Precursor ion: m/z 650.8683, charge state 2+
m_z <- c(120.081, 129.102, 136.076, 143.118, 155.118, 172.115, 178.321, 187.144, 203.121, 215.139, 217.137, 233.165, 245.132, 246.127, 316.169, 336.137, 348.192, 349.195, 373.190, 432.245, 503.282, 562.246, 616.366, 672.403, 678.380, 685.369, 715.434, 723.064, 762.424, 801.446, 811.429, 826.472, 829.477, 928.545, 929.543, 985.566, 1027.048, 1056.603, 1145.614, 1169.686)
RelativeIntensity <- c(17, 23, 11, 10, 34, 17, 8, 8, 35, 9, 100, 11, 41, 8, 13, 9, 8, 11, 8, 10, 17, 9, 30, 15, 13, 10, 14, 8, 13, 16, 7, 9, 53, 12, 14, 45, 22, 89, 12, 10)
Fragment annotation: 432.245 -> y4+; 503.282 -> y5+ +A; 616.366 -> y6+ +L; 715.434 -> y7+ +V; 829.477 -> y8+ +N; 928.545 -> y9+ +V; 985.566 -> y10+ +G; 1056.603 -> y11+ +A; 1169.686 -> y12+ +L; 245.132 -> b2+ +ML; 316.169 -> b3+ +A; 373.190 -> b4+ +G; 685.369 -> b7+ +VNV; 129.102 -> y1-H2O+; 217.137 -> a2+
Putative peptide: MLAGVNVLADAVK (0.99)
Modifications: none
Molecular formula: C57H101N15O17S
Precursor mass error: -0.0 ppm
Explained intensity: 59%
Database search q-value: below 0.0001
Observed mass: 1299.722 Da
Residues whose order the peaks leave open: D10-K13
Likely also present: VMGFIGGTADKPAPITDKEAEAILR, 4+, precursor 650.85. Ions: 672.403 -> y6+; 801.446 -> y7+; 929.543 -> y8+; 1145.614 -> y10+

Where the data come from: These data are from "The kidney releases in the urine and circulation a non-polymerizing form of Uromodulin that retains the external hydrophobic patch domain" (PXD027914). Conditions of this sample: organism: Homo sapiens; method: Orbitrap Fusion Lumos, trypsin digest, EThcD. Proteolysis was carried out with trypsin. Method used for fragmentation: HCD.